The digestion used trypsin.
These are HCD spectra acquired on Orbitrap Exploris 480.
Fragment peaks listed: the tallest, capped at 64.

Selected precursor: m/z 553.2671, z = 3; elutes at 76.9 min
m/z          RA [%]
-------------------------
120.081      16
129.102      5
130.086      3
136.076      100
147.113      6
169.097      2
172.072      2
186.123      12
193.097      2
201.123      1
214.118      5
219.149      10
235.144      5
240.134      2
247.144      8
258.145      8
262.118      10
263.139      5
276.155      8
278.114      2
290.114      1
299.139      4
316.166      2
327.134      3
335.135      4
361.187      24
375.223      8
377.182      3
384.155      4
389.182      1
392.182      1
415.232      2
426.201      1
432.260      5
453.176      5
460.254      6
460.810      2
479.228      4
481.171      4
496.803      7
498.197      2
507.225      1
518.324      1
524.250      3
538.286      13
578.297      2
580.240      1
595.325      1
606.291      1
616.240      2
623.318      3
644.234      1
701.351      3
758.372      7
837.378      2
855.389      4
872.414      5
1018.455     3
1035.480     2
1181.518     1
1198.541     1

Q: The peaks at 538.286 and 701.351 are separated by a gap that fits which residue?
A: The spacing comes out at 163.065. That corresponds to tyrosine (Y), residue mass 163.063.

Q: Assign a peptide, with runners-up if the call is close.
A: VFNVYYNGYYVEK
Reliability: 99%
Could also be: none

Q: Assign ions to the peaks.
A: 147.11 is y1, 276.16 is y2, 375.22 is y3, 538.29 is y4, 701.35 is y5, 758.37 is y6, 872.41 is y7, 1035.48 is y8, 1198.54 is y9, 247.14 is b2, 361.19 is b3, 460.25 is b4, 623.32 is b5, 129.10 is y1-H2O, 130.09 is y1-NH3, 258.15 is y2-H2O, 855.39 is y7-NH3, 1018.46 is y8-NH3, 1181.52 is y9-NH3, 606.29 is b5-NH3, 219.15 is a2, 432.26 is a4, 595.33 is a5, 172.07 is NG internal, 186.12 is NV-CO internal, 214.12 is NV internal, 235.14 is VY-CO internal, 262.12 is FN internal, 263.14 is VY internal, 278.11 is YN internal, 299.14 is YY-CO internal, 327.13 is YY internal, 335.14 is YNG internal, 377.18 is NVY internal, 384.16 is GYY internal, 392.18 is YVE internal, 426.20 is VYY internal, 498.20 is YYNG internal, 524.25 is FNVY internal, 120.08 is immonium F, 136.08 is immonium Y

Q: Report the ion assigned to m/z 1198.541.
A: Peak at m/z 1198.541, assigned y9: the last 9 residues (YYNGYYVEK), charge 1+.